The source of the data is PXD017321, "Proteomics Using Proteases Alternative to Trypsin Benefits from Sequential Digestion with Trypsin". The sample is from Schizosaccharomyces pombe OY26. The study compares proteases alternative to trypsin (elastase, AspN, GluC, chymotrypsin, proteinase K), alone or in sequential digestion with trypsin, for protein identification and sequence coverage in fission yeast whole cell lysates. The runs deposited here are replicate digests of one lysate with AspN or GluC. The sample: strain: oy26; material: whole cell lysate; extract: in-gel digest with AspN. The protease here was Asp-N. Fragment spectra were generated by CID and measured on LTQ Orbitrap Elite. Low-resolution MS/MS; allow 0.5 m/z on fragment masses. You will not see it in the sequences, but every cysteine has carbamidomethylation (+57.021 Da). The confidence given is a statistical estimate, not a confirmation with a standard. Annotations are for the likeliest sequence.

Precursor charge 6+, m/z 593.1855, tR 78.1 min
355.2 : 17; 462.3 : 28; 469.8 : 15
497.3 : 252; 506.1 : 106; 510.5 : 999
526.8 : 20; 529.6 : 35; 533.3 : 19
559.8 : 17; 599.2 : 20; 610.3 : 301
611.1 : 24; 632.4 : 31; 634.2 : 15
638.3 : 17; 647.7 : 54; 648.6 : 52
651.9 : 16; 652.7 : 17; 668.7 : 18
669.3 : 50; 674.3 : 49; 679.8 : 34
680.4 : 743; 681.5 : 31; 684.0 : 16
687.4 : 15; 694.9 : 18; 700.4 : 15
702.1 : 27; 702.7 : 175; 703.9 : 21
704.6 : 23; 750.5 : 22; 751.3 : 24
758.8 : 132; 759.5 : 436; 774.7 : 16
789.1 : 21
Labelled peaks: y4 at 462.3; y6 at 632.4; b13++ at 702.7; b14++ at 758.8; y17+++ or b17+++ at 610.3; y19+++ or b6-NH3 at 680.4
Peptide call: DVLKIKETKGFSGIPITENGKLRGKLVGIVTSR (0.90)
Modified residues: none
Monoisotopic mass: 3553.0719 Da
Precursor error: -0.7 ppm
Backbone bonds with an ion: 4 of 32
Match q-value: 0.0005
Species: Schizosaccharomyces pombe
Measured neutral mass: 3553.069 Da
Order taken from the database: D1-G13, P15-V27, G28-I29, V30-R33